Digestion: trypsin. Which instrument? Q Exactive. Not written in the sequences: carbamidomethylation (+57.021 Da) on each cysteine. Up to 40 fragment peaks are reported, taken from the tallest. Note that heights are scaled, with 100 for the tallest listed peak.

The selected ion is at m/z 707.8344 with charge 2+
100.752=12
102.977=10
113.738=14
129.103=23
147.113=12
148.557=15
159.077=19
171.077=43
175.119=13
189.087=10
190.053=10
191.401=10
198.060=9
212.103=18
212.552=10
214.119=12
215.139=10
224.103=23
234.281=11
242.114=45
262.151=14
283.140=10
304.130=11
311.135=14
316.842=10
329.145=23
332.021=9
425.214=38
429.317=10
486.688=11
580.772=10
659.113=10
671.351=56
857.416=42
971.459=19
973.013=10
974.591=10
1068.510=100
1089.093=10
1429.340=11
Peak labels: 175.12 [y1] | 262.15 [y2] | 425.21 [y3] | 671.35 [y5] | 857.42 [y7] | 971.46 [y8] | 1068.51 [y9] | 159.08 [b2] | 242.11 [b3-18] | 329.15 [b4-18] | 171.08 [TS-18 internal] | 189.09 [TS internal] | 212.10 [PN internal]
Leading candidate: GTTSPNGEFVYSR
Chance of being right: 99%
Modified residues: none
Calculated monoisotopic mass: 1413.6525 Da
Precursor mass error: +1.3 ppm
Bonds covered: 8 of 12
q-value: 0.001
Stretches of unproven order: G1-T2, T3-S4, G7-E8, F9-V10